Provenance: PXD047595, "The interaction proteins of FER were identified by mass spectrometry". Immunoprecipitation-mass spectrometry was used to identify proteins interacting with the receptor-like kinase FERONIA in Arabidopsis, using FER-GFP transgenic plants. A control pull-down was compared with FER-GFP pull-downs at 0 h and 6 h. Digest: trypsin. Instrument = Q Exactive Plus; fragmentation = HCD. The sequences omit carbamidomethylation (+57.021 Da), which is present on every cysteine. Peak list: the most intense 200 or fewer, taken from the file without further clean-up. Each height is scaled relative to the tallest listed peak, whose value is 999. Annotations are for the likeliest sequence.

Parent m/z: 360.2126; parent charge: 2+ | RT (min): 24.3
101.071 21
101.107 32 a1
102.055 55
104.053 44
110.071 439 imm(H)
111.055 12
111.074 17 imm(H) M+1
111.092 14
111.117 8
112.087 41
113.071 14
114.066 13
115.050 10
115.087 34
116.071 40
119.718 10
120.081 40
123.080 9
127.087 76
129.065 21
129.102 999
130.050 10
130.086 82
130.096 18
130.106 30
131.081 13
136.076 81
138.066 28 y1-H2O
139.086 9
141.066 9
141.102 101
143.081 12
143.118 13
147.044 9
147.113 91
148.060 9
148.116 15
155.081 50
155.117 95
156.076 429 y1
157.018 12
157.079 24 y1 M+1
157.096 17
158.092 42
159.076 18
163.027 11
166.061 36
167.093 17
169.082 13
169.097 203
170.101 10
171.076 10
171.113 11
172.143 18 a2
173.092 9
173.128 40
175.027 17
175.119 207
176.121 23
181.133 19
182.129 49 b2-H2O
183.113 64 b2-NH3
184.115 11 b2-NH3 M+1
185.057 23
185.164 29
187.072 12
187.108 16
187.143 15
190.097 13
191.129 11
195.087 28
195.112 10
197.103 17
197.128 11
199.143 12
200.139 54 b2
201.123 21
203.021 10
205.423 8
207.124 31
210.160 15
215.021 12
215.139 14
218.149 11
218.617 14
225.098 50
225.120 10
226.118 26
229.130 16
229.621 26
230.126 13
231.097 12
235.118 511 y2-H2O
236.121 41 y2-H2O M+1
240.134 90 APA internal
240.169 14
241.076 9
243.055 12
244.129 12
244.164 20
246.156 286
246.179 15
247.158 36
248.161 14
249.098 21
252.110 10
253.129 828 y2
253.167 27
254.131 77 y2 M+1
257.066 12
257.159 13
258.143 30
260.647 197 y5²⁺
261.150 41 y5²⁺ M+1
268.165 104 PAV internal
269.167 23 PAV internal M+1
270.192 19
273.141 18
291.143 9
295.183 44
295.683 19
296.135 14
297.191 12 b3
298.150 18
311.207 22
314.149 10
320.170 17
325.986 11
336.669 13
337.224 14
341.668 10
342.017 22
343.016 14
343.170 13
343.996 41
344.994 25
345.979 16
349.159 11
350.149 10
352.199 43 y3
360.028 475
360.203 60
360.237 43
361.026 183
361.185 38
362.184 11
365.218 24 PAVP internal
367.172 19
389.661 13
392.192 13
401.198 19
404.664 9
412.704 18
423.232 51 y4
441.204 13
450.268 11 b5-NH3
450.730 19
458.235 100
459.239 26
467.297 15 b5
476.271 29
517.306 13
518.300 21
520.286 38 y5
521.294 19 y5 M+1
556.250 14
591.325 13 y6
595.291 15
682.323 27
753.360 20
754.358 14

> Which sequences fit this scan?
1) KAPAVPH - high

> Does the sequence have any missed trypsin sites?
The chain stayed uncut after K1, which makes 1.

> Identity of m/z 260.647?
The ion y5²⁺ gives the peak at m/z 260.647; it corresponds to the last 5 residues (PAVPH), charge 2+.

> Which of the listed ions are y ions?
y1, y2, y3, y4, y5 and y6.